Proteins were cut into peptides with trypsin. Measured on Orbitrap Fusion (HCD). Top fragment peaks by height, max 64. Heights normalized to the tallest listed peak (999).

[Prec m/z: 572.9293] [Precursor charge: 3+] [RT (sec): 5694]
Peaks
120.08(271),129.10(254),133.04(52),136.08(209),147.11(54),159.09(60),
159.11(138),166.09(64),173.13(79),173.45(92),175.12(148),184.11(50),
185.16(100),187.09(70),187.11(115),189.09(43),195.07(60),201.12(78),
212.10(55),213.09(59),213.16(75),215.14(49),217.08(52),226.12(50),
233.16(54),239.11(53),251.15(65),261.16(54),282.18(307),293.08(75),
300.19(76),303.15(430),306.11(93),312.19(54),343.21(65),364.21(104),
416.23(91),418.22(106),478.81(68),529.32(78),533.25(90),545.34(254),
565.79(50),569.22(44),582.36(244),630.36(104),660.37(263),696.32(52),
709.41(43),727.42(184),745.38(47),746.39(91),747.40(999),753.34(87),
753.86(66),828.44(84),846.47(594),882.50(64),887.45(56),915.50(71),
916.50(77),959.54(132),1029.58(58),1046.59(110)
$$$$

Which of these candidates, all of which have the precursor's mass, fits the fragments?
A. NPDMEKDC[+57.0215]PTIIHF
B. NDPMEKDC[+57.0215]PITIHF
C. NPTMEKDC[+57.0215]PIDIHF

The answer is A. Per candidate, the matched b and y ions number 11 for A, 8 for B and 5 for C.

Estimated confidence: high, 99%
Ions assigned: {"imm. F": 120.08, "imm. C(cam)": 133.04, "y1": 166.09, "a2": 184.11, "b2-17": 195.07, "b2": 212.10, "y2": 303.15, "int(PTI)": 312.19, "y6(2+)": 364.21, "y3": 416.23, "y4": 529.32, "y9(2+)": 565.79, "y5": 630.36, "y6-18": 709.41, "y6": 727.42, "y12(2+)": 753.34, "y7": 887.45}